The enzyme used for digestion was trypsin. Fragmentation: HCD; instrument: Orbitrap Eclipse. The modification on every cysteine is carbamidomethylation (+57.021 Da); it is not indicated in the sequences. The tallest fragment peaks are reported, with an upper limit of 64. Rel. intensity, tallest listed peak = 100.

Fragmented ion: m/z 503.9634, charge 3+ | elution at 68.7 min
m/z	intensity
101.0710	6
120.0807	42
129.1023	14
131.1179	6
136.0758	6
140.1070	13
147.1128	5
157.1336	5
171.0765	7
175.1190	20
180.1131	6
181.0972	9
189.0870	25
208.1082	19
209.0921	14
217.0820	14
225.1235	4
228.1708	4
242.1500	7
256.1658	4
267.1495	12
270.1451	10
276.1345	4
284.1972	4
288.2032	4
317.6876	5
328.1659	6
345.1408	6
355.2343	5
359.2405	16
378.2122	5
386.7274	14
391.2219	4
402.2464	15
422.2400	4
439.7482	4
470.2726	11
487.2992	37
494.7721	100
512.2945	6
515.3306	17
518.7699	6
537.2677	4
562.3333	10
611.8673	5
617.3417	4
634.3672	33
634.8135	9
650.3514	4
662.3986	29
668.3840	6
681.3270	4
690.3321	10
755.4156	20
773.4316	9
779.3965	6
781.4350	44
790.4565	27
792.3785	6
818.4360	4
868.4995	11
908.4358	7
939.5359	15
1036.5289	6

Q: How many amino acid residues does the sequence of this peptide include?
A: The peptide is 14 residues long.

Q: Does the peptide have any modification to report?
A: Yes. To be listed: propionylation on K5.

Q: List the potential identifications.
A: {"STVVK[Propionyl]AISGVHTVR": "90%"}

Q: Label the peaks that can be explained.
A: 171.0765 -> b2-H2O+; 175.1190 -> y1+; 189.0870 -> b2+; 270.1451 -> b3-H2O+; 378.2122 -> y7++; 470.2726 -> y9++; 512.2945 -> y4+; 562.3333 -> y10++; 611.8673 -> y11++; 668.3840 -> y6+; 755.4156 -> y7+; 868.4995 -> y8+; 939.5359 -> y9+